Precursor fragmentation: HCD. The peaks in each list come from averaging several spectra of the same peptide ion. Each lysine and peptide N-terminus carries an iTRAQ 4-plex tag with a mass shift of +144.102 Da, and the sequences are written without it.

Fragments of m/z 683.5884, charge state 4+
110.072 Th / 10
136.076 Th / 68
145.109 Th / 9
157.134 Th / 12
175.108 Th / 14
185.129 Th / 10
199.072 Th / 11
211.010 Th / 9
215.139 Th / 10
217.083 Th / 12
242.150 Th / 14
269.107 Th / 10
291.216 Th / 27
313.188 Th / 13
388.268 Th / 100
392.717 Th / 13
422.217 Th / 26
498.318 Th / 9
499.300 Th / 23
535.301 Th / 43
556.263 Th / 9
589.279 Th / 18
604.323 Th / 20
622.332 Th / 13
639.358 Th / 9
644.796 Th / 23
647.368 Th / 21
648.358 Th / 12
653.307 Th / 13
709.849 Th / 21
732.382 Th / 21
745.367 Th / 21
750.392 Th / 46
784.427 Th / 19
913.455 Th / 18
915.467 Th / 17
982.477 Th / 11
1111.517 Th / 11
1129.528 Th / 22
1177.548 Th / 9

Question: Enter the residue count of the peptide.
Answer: Residues: 20.

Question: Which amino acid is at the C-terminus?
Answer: K (lysine).

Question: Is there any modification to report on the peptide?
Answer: None to report.

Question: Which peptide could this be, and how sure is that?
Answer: NYISQYSEIAIQMMMHMQPK
Match confidence: high, 99%

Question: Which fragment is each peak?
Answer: 388.268 y2; 136.076 Y immonium; 750.392 b5; 535.301 b3; 291.216 y1; 422.217 b2; 644.796 y9-NH3++; 499.300 y3-NH3; 1129.528 b8; 732.382 b5-H2O; 745.367 y11++; 709.849 y10++; 647.368 y4; 604.323 b4-H2O; 784.427 y5; 913.455 b6; 589.279 y8++; 915.467 y6; 242.150 internal-IQ; 392.717 y5++; 653.307 y9++; 313.188 internal-AIQ; 622.332 b4; 157.134 internal-IA-CO; 217.083 internal-SE; 1111.517 b8-H2O; 982.477 b7-H2O; 199.072 internal-SE-H2O; 269.107 internal-MH; 110.072 H immonium; 185.129 internal-IA; 1177.548 y8; 145.109 intact tag; 498.318 y3-H2O

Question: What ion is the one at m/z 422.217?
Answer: The peak at m/z 422.217 belongs to b2, i.e. the first 2 residues (NY), charge 1+.

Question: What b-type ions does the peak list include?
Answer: b2, b3, b4, b5, b6 and b8.

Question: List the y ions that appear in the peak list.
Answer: y1, y2, y4, y5, y6, y8, y9, y10 and y11.